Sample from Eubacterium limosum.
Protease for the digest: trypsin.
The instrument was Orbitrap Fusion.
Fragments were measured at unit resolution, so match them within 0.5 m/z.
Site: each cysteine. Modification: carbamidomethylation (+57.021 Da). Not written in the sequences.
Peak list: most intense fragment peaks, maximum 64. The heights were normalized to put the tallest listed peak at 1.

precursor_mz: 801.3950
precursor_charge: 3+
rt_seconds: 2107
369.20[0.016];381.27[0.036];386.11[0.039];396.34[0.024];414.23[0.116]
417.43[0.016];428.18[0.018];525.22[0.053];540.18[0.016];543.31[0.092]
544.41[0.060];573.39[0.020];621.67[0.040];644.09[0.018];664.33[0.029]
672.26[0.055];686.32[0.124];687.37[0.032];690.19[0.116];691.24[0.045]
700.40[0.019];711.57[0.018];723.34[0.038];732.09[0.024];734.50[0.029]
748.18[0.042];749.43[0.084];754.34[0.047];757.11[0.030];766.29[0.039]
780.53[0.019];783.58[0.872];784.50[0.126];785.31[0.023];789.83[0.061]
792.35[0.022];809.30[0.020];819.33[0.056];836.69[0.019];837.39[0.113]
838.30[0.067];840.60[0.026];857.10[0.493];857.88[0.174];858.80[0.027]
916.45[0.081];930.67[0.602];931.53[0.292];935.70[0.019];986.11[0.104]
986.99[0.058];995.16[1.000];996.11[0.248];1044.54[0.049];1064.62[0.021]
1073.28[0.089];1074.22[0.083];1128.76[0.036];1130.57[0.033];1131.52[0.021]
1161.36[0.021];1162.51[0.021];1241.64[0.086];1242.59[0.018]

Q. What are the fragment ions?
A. 381.27 [y3 +PHK], 686.32 [y6 +FSA], 1241.64 [y11], 783.58 [y14++ +PNI], 857.10 [y15++ +F], 930.67 [y16++ +F], 995.16 [y17++ +E], 1044.54 [y18++ +V], 1073.28 [y19++ +G], 1130.57 [y20++ +D], 414.23 [b5], 543.31 [b6 +E], 690.19 [b7 +F], 837.39 [b8 +F], 1128.76 [b21++], 986.11 [y17-H2O++], 525.22 [b6-H2O], 819.33 [b8-H2O], 916.45 [b9-H2O], 687.37 [y6 iso1], 691.24 [b7 iso1], 838.30 [b8 iso1], 1242.59 [y11 iso1]

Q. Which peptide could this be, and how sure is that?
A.
1. AADGVEFFPNIPTEEVFSAPHK: 0.99

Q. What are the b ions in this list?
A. b5, b6, b7, b8 and b21.

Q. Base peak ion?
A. The peak at m/z 995.16 belongs to y17++, i.e. the last 17 residues (EFFPNIPTEEVFSAPHK), charge 2+.